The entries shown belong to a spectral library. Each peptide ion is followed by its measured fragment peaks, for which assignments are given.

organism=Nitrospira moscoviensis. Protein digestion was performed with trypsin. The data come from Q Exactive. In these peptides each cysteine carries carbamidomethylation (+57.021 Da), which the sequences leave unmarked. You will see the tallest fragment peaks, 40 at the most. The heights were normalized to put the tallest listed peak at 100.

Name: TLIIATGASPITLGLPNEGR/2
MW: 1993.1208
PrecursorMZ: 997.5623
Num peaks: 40
159.091 19
171.112 16 int. LG
175.118 33 y1
186.123 14
187.143 34 a2
197.128 15 b2-H2O
209.039 17
211.142 15 int. PI
212.102 29 int. PN
215.138 96 b2
221.503 14
232.139 33 y2
262.119 13
268.164 28 int. GLP
298.213 14 int. IIA
311.779 13
327.203 14
328.220 55 b3
381.253 15
399.260 13 int. IIAT
441.306 15 b4
572.281 59 y5
608.378 13
685.363 16 y6
697.387 16
742.384 35 y7
880.839 14
956.515 23 y9
977.917 13
1166.641 100 y11
1195.905 14
1253.664 50 y12
1254.692 33
1324.730 22 y13
1381.731 63 y14
1482.774 34 y15
1483.782 39 y15 iso1
1553.808 32 y16
1666.911 17 y17
1881.376 17
Certainty: near certain